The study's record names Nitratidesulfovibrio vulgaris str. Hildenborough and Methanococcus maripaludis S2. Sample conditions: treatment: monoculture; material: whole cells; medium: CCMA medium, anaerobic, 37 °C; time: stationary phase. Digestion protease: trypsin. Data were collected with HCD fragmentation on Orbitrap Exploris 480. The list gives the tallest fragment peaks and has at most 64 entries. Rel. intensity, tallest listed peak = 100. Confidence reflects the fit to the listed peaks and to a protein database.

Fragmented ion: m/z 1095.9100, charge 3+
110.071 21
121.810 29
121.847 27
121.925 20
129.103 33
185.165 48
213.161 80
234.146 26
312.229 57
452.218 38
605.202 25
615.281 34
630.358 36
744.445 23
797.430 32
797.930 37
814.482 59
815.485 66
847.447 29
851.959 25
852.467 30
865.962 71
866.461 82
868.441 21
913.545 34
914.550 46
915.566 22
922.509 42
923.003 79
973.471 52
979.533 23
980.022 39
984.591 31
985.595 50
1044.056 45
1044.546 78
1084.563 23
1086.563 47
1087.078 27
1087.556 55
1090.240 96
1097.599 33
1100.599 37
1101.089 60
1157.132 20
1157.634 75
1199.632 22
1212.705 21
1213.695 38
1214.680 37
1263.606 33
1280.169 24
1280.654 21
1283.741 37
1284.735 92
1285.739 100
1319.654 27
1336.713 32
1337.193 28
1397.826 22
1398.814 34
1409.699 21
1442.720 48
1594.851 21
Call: APVLEKDDRVIELDHINEIISTGIYSMSK (strong, 90%)
Elemental formula: C144H237N37O48S
Mass error: +3.6 ppm
Share of listed intensity explained: 35%
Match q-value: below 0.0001
Organism: Methanococcus maripaludis
Neutral mass: 3284.708 Da
Peak annotations: 234.15 -> y(2)+, 452.22 -> y(4)+, 615.28 -> y(5)+, 973.47 -> y(9)+, 1086.56 -> y(10)+, 1199.63 -> y(11)+, 1442.72 -> y(13)+, 868.44 -> b(8)+, 797.43 -> b(14)++, 865.96 -> b(15)++, 922.51 -> b(16)++, 979.53 -> b(17)++, 1044.06 -> b(18)++, 1100.60 -> b(19)++, 1157.13 -> b(20)++, 129.10 -> y(1)-H2O+, 1090.24 -> parent-NH3+++, 110.07 -> imm H, 797.93 -> b(14)++ iso1, 866.46 -> b(15)++ iso1, 923.00 -> b(16)++ iso1
Likely also present: SGESEDSTIADLAVALNAGQIK/2 at m/z 1095.05, with 630.36 -> y(6)+, 814.48 -> y(8)+, 913.55 -> y(9)+, 984.59 -> y(10)+, 1212.71 -> y(12)+, 1283.74 -> y(13)+